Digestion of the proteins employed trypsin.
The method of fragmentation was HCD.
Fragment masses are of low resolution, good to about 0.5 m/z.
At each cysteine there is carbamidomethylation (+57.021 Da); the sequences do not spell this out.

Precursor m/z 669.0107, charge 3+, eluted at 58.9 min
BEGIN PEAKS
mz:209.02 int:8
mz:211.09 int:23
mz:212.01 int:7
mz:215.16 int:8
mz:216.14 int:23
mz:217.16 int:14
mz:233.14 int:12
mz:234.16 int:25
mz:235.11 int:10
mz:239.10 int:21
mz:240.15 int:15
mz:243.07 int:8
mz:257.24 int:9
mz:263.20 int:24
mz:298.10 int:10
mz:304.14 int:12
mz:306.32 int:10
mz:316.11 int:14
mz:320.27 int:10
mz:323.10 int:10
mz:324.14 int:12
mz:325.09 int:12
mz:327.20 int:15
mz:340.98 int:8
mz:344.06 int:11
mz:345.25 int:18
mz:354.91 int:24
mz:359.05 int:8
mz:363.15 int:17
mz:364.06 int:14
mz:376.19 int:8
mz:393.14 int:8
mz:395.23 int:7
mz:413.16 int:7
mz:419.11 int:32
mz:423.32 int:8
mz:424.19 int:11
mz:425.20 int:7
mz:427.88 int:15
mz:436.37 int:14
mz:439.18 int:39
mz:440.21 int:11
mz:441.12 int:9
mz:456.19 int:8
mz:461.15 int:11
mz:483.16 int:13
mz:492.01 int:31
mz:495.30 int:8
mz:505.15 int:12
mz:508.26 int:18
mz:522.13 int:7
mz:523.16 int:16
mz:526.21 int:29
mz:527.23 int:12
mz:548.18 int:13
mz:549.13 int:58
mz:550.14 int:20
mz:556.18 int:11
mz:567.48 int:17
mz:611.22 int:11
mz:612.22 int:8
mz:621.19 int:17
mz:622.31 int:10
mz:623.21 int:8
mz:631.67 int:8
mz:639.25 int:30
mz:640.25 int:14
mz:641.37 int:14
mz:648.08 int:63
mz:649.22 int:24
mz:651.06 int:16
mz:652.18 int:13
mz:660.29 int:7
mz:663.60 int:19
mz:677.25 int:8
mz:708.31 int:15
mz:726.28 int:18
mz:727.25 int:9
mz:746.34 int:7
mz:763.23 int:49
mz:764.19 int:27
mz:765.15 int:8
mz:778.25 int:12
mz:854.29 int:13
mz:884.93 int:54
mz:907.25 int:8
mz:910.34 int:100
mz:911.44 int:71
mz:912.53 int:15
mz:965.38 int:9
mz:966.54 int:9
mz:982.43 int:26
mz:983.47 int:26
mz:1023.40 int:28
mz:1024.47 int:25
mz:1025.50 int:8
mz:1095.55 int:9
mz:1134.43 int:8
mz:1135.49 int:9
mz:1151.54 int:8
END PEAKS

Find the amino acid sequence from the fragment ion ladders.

For the precursor at m/z 669.0107 in charge state 3+, the neutral mass is 2004.010 Da.

y-ion series, C-terminus onward, starting at 19.018 (water plus a proton):
y2 234.16: +215.14 = possibly K/Q + S, or N + T
y3 363.15: +128.99 = E
y ion 549.13: +185.98 = possibly W, or A + D, or E + G, or S + V
y ion 648.08: +98.95 = V
y ion 763.23: +115.15 = D
y ion 910.34: +147.11 = F
y ion 1023.40: +113.06 = L/I
y ion 1151.54: +128.14 = K/Q
From the final y ion to the whole peptide (MH+): 853.48 = an unread stretch

The b ions, taken from the N-terminus, build up from a proton (1.007):
b2 211.09: +210.08 = possibly L/I + P
b3 324.14: +113.05 = L/I
b4 439.18: +115.04 = D
b5 526.21: +87.03 = S
b6 639.25: +113.04 = L/I
b7 726.28: +87.03 = S
b8 854.29: +128.01 = K/Q
b9 982.43: +128.14 = K/Q
b10 1095.55: +113.12 = L/I

Putting the steps together: [210.08]LDSLS(K/Q)(K/Q)LFDV[185.98]E[215.14]. This is not a full sequence. L = Leu or Ile.

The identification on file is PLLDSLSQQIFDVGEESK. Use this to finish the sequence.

210.08 = PL (calculated 210.137)
185.98 = GE (calculated 186.064)
215.14 = SK (calculated 215.127)
Whole peptide: calculated 2004.005 Da, measured 2004.010.

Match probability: 99%
Assignments: 211.09: b2, 234.16: y2, 324.14: b3, 363.15: y3, 439.18: b4, 440.21: b4 isotope, 492.01: y4 or b9++, 526.21: b5, 527.23: b5 isotope, 548.18: b10++, 549.13: y5, 550.14: y5 isotope, 639.25: b6, 648.08: y6, 649.22: y6 isotope, 708.31: b7-H2O, 726.28: b7, 727.25: b7 isotope, 763.23: y7, 764.19: y7 isotope, 854.29: b8, 910.34: y8, 911.44: y8 isotope, 982.43: b9, 1023.40: y9, 1095.55: b10, 1134.43: y10-NH3, 1151.54: y10